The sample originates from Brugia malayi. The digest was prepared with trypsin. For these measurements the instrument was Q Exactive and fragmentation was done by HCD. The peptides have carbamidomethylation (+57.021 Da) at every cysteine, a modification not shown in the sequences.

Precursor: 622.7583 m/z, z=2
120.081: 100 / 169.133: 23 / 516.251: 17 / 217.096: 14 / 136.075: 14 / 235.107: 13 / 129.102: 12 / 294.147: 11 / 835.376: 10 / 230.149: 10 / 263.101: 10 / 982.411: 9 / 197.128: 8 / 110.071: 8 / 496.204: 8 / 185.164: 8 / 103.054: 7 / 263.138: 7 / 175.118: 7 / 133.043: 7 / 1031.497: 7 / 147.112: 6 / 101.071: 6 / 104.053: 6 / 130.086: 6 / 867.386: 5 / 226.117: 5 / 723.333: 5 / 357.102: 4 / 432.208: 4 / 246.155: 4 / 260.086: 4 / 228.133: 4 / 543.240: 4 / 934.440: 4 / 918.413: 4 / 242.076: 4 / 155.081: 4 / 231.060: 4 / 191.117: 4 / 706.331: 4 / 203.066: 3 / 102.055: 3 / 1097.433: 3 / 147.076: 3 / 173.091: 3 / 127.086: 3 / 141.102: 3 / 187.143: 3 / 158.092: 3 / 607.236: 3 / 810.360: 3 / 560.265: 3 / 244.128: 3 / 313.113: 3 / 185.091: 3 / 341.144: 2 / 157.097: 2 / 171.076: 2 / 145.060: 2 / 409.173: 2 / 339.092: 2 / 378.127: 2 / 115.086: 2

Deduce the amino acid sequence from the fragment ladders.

With m/z 622.7583 and charge 2+, the precursor has a neutral mass of 1243.502 Da.

y series read C-terminus first; origin at water plus a proton (19.018):
y1 147.112: +128.094 = K
y2 294.147: +147.035 = M(+15.99)
y3 409.173: +115.026 = D
y4 496.204: +87.031 = S
y6 723.333: +227.129 = a mass that would fit A + R, or L/I + N, or Q + V
y7 810.360: +87.027 = S
y8 867.386: +57.026 = G
y9 982.411: +115.025 = D
y10 1097.433: +115.022 = D
What remains between the final y ion and the whole peptide (MH+)? 147.08 = F

Start at 1.007 (a proton) and follow the b series from the N-terminus:
b2 263.101: +262.094 = a mass that would fit D + F, or M + M
b3 378.127: +115.026 = D

The steps fix FDDGS[227.129]SDM[Oxidation]K, where a mass stands for residues that they leave open.

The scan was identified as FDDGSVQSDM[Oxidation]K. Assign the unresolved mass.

227.129 Da is VQ, whose residues add up to 227.127.
Whole peptide: calculated 1243.503 Da, measured 1243.502.

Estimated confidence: confident
Peak identities:
101.071	imm(Q)
104.053	imm(M)
120.081	imm(F)
129.102	y1-H2O
130.086	y1-NH3
145.060	int. GS
147.112	y1
203.066	int. SD
226.117	int. GSV-H2O
228.133	int. VQ
230.149	y2-CH4SO
231.060	int. DD
235.107	a2
242.076	int. DGS-H2O
244.128	int. GSV
260.086	int. DGS
263.101	b2
294.147	y2
378.127	b3
409.173	y3
432.208	y4-CH4SO
496.204	y4
560.265	y5-CH4SO
607.236	y5-NH3
723.333	y6
810.360	y7
867.386	y8
918.413	y9-CH4SO
982.411	y9
1097.433	y10